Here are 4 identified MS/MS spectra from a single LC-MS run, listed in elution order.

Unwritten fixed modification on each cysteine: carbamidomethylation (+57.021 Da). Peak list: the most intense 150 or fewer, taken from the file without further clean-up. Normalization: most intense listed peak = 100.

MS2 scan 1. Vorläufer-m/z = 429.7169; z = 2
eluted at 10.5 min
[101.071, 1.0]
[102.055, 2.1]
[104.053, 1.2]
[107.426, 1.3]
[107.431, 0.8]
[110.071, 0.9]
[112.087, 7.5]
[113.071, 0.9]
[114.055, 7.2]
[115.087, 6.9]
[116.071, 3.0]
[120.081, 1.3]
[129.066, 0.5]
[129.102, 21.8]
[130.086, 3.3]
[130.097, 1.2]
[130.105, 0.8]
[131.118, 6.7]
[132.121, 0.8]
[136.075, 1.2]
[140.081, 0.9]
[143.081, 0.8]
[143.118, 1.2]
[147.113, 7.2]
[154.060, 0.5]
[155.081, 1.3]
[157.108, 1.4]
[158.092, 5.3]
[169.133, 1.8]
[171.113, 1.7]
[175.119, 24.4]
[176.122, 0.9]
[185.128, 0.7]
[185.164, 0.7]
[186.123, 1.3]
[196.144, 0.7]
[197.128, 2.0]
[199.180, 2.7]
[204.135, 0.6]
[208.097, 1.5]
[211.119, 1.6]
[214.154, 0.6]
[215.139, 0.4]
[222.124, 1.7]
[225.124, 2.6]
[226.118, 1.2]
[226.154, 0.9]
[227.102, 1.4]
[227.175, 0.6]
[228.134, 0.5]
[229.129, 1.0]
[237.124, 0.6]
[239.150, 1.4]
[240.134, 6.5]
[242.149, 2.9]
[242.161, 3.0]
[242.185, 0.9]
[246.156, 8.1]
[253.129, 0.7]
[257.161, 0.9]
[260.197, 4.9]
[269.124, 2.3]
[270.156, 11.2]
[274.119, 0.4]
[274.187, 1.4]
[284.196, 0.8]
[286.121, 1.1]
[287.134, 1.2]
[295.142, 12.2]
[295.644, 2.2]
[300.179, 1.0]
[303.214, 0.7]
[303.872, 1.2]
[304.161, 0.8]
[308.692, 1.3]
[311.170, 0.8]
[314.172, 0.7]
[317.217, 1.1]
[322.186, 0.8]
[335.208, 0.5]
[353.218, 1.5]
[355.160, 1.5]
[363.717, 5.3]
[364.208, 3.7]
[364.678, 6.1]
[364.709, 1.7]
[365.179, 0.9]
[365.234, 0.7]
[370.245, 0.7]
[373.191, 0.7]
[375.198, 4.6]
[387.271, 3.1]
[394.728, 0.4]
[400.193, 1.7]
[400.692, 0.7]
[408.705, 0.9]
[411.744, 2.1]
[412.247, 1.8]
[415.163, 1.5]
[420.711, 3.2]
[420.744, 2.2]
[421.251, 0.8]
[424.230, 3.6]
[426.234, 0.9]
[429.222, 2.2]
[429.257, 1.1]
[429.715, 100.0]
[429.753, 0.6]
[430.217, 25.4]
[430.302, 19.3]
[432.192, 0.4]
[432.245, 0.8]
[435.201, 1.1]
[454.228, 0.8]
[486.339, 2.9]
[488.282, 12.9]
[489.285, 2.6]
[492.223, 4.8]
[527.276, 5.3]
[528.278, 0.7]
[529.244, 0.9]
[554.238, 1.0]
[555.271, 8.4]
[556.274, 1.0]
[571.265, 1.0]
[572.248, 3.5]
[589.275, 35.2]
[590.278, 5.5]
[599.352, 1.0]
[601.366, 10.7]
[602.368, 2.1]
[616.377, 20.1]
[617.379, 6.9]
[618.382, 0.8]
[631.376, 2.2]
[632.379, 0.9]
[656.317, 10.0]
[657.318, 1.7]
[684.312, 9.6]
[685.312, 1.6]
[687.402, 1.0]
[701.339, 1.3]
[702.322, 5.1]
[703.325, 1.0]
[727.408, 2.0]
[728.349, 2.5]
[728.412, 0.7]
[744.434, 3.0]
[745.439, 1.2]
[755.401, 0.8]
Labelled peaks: 102.055 imm. E | 104.053 imm. M | 112.087 imm. R-NH3 | 114.055 b1 | 157.108 y1-H2O | 158.092 y1-NH3 | 175.119 y1 | 176.122 y1 M+1 | 242.161 a2 | 253.129 b2-NH3 | 270.156 b2 | 286.121 internal PGM | 287.134 y2-NH3 | 295.142 y5 2+ | 295.644 y5 2+ M+1 | 304.161 y2 | 364.678 y6-NH3 2+ | 365.179 y6-NH3 2+ M+1 | 373.191 y6 2+ | 415.163 internal PGME | 420.711 prec-H2O 2+ | 424.230 b4 | 429.715 prec 2+ | 430.217 prec 2+ M+1 | 435.201 y3 | 492.223 y4 | 527.276 a5 | 528.278 a5 M+1 | 555.271 b5 | 556.274 b5 M+1 | 571.265 y5-H2O | 572.248 y5-NH3 | 589.275 y5 | 590.278 y5 M+1 | 656.317 a6 | 657.318 a6 M+1 | 684.312 b6 | 685.312 b6 M+1 | 728.349 y6-NH3
Sequence: [Acetyl]-ARPGMER
Certainty: confident
Formula: C34H59N13O11S
Theoretical neutral mass: 857.4178 Da
Bond coverage: 6 of 6
Protein: Dehydrogenase/reductase SDR family member 11 (DHRS11, Q6UWP2)

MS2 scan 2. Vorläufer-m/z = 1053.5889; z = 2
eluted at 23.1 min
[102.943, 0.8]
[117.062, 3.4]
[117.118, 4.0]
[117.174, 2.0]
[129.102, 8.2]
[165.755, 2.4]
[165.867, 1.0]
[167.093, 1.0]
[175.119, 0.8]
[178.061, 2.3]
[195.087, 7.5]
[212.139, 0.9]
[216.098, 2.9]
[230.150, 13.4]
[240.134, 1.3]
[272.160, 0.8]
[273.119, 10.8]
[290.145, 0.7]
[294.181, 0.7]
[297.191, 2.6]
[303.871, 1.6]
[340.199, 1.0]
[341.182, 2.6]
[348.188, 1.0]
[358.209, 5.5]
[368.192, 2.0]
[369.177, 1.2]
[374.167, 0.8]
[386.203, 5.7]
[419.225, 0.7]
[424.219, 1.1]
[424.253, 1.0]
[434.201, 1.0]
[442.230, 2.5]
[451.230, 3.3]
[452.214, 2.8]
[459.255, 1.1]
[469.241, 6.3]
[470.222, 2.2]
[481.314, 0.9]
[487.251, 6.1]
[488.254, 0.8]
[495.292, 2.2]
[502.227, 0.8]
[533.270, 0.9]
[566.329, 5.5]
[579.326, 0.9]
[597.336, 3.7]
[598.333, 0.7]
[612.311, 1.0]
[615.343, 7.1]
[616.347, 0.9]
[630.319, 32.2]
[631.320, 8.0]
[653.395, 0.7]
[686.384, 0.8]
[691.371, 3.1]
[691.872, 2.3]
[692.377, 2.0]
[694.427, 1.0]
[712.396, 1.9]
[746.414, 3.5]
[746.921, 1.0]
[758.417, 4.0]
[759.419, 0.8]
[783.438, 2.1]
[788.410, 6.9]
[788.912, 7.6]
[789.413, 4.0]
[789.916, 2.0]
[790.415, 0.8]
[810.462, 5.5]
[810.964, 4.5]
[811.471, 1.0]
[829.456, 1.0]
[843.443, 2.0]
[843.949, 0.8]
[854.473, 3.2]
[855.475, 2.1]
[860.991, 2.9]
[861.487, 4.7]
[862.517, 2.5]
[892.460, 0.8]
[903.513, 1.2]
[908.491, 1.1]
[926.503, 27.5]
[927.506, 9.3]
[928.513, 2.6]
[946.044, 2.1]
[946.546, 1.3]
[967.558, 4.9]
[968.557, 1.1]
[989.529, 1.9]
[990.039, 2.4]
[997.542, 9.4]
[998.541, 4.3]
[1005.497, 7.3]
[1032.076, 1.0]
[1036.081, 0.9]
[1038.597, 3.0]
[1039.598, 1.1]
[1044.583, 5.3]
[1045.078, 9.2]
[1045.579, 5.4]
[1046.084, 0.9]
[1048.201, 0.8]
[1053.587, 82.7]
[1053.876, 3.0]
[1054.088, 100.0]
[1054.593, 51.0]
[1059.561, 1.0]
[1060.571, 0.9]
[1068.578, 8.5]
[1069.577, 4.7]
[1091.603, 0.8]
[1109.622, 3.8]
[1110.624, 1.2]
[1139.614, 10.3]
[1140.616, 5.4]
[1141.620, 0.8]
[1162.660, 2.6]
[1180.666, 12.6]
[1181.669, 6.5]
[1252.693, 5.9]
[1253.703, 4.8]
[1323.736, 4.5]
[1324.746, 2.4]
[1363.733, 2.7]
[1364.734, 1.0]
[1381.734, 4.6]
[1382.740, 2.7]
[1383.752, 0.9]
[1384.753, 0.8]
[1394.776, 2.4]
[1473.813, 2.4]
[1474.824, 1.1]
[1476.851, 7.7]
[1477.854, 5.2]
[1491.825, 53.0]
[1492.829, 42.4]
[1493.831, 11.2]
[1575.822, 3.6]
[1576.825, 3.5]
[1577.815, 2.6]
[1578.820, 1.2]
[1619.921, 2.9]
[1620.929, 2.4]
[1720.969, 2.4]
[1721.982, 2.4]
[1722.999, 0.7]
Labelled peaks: 129.102 y1-H2O | 212.139 internal TK-H2O | 216.098 b2 | 230.150 internal TK | 240.134 internal PAA | 272.160 internal GLT | 273.119 b3 | 297.191 internal KPA | 340.199 internal KPGG | 348.188 y4 | 358.209 a4 | 368.192 b4-H2O | 369.177 b4-NH3 | 386.203 b4 | 419.225 y5 | 424.253 internal PAALA | 459.255 a5 | 469.241 b5-H2O | 470.222 b5-NH3 | 487.251 b5 | 488.254 b5 M+1 | 495.292 internal PAALAA | 533.270 y7 | 597.336 b6-H2O | 612.311 y8-H2O | 615.343 b6 | 616.347 b6 M+1 | 630.319 y8 | 631.320 y8 M+1 | 712.396 b7 | 746.414 y18 2+ | 746.921 y18 2+ M+1 | 758.417 y9 | 759.419 y9 M+1 | 783.438 b8 | 810.462 y19 2+ | 810.964 y19 2+ M+1 | 811.471 y19 2+ M+2 | 829.456 y10 | 854.473 b9 | 855.475 b9 M+1 | 860.991 y20 2+ | 861.487 y20 2+ M+1 | 926.503 y11 | 927.506 y11 M+1 | 928.513 y11 M+2 | 946.044 y22 2+ | 946.546 y22 2+ M+1 | 967.558 b10 | 968.557 b10 M+1 | 997.542 y12 | 998.541 y12 M+1 | 1038.597 b11 | 1039.598 b11 M+1 | 1044.583 prec-H2O 2+ | 1045.078 prec-NH3 2+ | 1045.579 prec-NH3 2+ M+1 | 1046.084 prec-NH3 2+ M+2 | 1053.587 prec 2+ | 1054.088 prec 2+ M+1 | 1054.593 prec 2+ M+2 | 1068.578 y13 | 1069.577 y13 M+1 | 1109.622 b12 | 1110.624 b12 M+1 | 1139.614 y14 | 1140.616 y14 M+1 | 1141.620 y14 M+2 | 1162.660 b13-H2O | 1180.666 b13 | 1181.669 b13 M+1 | 1252.693 y15 | 1253.703 y15 M+1 | 1323.736 y16 | 1324.746 y16 M+1 | 1394.776 y17 | 1473.813 y18-H2O | 1474.824 y18-H2O M+1 | 1476.851 b16 | 1477.854 b16 M+1 | 1491.825 y18 | 1492.829 y18 M+1 | 1493.831 y18 M+2 | 1619.921 y19 | 1620.929 y19 M+1 | 1720.969 y20 | 1721.982 y20 M+1 | 1722.999 y20 M+2
Sequence: TNGLTKPAALAAAPAKPGGAGGSK
Certainty: confident
Formula: C91H156N28O29
Theoretical neutral mass: 2105.1593 Da
Bond coverage: 18 of 23
Protein: Cullin-4A (CUL4A, Q13619)

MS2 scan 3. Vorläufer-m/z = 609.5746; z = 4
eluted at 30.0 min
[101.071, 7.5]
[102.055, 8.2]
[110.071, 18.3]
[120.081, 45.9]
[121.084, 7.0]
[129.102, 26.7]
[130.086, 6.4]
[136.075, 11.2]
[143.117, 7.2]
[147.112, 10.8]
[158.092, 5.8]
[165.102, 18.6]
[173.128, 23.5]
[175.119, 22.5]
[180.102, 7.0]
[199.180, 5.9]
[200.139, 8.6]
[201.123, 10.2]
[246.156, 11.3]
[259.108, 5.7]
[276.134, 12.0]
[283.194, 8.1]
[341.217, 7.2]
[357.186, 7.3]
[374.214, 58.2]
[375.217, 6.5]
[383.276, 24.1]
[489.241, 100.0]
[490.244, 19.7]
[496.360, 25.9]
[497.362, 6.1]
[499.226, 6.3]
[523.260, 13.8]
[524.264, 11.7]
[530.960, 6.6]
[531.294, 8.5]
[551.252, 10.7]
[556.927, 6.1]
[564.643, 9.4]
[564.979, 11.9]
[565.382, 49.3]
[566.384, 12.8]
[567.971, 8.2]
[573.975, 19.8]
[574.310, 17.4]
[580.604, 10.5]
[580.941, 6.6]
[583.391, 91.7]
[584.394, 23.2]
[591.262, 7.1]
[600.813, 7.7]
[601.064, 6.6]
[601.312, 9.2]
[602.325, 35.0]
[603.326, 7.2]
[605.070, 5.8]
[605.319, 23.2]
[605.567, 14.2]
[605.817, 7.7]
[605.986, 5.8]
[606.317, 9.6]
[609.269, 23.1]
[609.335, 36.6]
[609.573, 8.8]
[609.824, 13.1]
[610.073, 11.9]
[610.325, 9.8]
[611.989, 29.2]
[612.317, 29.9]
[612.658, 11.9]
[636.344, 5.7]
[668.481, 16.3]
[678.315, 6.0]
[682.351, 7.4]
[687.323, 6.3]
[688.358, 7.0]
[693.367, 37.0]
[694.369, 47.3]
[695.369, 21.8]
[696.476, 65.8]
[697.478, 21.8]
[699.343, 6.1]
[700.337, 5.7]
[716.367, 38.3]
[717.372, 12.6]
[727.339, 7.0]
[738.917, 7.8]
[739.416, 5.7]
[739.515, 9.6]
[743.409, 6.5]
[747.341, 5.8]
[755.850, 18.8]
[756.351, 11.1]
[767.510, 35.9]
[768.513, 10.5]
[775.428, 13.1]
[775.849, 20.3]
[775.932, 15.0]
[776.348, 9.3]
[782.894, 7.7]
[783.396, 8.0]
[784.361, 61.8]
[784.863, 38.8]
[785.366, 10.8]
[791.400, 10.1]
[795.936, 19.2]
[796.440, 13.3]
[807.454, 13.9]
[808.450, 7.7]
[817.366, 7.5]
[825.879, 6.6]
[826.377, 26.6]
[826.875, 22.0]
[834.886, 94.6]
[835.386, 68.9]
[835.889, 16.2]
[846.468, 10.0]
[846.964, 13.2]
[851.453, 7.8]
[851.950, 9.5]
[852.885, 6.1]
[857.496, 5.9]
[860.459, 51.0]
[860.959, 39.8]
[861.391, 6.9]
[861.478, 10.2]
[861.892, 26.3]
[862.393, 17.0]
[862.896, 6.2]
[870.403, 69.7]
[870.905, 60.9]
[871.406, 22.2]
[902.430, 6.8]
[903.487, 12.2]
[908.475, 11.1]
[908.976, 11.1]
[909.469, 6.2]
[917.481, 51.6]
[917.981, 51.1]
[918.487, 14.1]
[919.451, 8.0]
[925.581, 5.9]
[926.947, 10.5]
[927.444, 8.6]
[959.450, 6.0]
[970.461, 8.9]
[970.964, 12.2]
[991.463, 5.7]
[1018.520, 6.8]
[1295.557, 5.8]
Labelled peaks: 101.071 imm. Q | 102.055 imm. E | 110.071 imm. H | 158.092 y1-NH3 | 173.128 internal IS-CO | 175.119 y1 | 201.123 internal IS | 246.156 y2 | 283.194 b5-H2O 2+ | 357.186 y3-NH3 | 374.214 y3 | 375.217 y3 M+1 | 383.276 b3 | 489.241 y4 | 490.244 y4 M+1 | 496.360 b4 | 497.362 b4 M+1 | 530.960 b15 3+ | 531.294 b15 3+ M+1 | 556.927 y15 3+ | 565.382 b5-H2O | 566.384 b5-H2O M+1 | 573.975 b16 3+ | 574.310 b16 3+ M+1 | 580.604 y16 3+ | 580.941 y16 3+ M+1 | 583.391 b5 | 584.394 b5 M+1 | 602.325 y5 | 603.326 y5 M+1 | 605.070 prec-H2O 4+ | 605.319 prec-NH3 4+ | 605.567 prec-NH3 4+ M+1 | 605.817 prec-NH3 4+ M+2 | 609.573 prec 4+ | 609.824 prec 4+ M+1 | 610.073 prec 4+ M+2 | 610.325 prec 4+ M+3 | 611.989 b17 3+ | 668.481 a6 | 678.315 y12-H2O 2+ | 687.323 y12 2+ | 696.476 b6 | 697.478 b6 M+1 | 699.343 y6-NH3 | 716.367 y6 | 717.372 y6 M+1 | 738.917 b13 2+ | 739.416 b13 2+ M+1 | 739.515 a7 | 747.341 y13-NH3 2+ | 755.850 y13 2+ | 756.351 y13 2+ M+1 | 767.510 b7 | 768.513 b7 M+1 | 775.849 y14-NH3 2+ | 776.348 y14-NH3 2+ M+1 | 784.361 y14 2+ | 784.863 y14 2+ M+1 | 785.366 y14 2+ M+2 | 795.936 b15 2+ | 796.440 b15 2+ M+1 | 825.879 y15-H2O 2+ | 826.377 y15-NH3 2+ | 826.875 y15-NH3 2+ M+1 | 834.886 y15 2+ | 835.386 y15 2+ M+1 | 835.889 y15 2+ M+2 | 851.453 b16-H2O 2+ | 851.950 b16-NH3 2+ | 860.459 b16 2+ | 860.959 b16 2+ M+1 | 861.391 y16-H2O 2+ | 861.892 y16-NH3 2+ | 862.393 y16-NH3 2+ M+1 | 862.896 y16-NH3 2+ M+2 | 870.403 y16 2+ | 870.905 y16 2+ M+1 | 871.406 y16 2+ M+2 | 902.430 y8 | 908.475 b17-H2O 2+ | 908.976 b17-H2O 2+ M+1 | 917.481 b17 2+ | 917.981 b17 2+ M+1 | 918.487 b17 2+ M+2 | 925.581 b9 | 926.947 y17 2+ | 927.444 y17 2+ M+1 | 959.450 y9 | 970.461 y18 2+ | 970.964 y18 2+ M+1
Sequence: RILISLATGHREEGGENLDQAR
Certainty: confident
Formula: C101H171N35O35
Theoretical neutral mass: 2434.2677 Da
Bond coverage: 17 of 21
Protein: Annexin A6 (ANXA6, P08133)

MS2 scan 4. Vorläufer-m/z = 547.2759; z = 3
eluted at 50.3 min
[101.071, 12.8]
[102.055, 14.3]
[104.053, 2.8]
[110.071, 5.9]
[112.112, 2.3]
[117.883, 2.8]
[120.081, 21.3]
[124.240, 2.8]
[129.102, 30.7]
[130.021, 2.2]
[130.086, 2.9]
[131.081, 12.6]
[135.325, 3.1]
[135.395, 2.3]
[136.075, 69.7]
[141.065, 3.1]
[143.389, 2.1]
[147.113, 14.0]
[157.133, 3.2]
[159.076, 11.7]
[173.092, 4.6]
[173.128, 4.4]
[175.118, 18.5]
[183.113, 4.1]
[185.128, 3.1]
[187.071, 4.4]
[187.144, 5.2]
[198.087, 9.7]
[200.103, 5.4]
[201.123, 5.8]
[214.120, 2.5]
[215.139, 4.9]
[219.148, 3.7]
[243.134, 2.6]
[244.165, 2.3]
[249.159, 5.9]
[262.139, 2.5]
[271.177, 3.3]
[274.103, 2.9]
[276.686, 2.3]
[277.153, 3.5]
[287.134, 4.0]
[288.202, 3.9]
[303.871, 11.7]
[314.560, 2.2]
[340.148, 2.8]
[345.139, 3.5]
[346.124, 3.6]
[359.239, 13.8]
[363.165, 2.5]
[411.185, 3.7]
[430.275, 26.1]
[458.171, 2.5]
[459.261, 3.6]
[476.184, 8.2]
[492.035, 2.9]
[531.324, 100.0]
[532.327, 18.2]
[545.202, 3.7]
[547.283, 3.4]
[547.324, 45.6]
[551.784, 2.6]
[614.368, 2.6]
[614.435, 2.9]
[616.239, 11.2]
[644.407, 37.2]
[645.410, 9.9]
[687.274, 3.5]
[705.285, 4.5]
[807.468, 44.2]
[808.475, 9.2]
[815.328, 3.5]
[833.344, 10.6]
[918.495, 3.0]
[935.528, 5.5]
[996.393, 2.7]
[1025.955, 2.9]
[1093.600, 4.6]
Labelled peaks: 101.071 imm. Q | 102.055 imm. E | 104.053 imm. M | 131.081 a2 | 136.075 imm. Y | 141.065 b2-H2O | 157.133 internal AL-CO | 159.076 b2 | 173.092 internal TA | 175.118 y1 | 185.128 internal AL | 187.071 internal GE | 187.144 internal IT-CO | 198.087 b3-H2O | 200.103 internal AQ | 215.139 internal IT | 249.159 internal YI-CO | 271.177 y2-NH3 | 274.103 internal SGE | 277.153 internal YI | 287.134 internal SAQ | 288.202 y2 | 345.139 b4 | 359.239 y3 | 363.165 internal AQY | 430.275 y4 | 458.171 b5-H2O | 459.261 y8-H2O 2+ | 476.184 b5 | 531.324 y5 | 532.327 y5 M+1 | 616.239 b7-H2O | 644.407 y6 | 645.410 y6 M+1 | 687.274 b8-H2O | 705.285 b8 | 807.468 y7 | 808.475 y7 M+1 | 815.328 b9-H2O | 833.344 b9 | 918.495 y8-NH3 | 935.528 y8 | 1093.600 y10
Sequence: ASGEMASAQYITAALR
Certainty: confident
Formula: C69H114N20O24S
Theoretical neutral mass: 1638.8036 Da
Bond coverage: 12 of 15
Protein: Ubiquitin carboxyl-terminal hydrolase 14 (USP14, P54578)

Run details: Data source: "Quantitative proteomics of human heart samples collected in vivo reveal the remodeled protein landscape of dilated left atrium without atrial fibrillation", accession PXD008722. Sample source (organism): Homo sapiens. Proteins were digested with trypsin. Spectra from Q Exactive, fragmentation method HCD.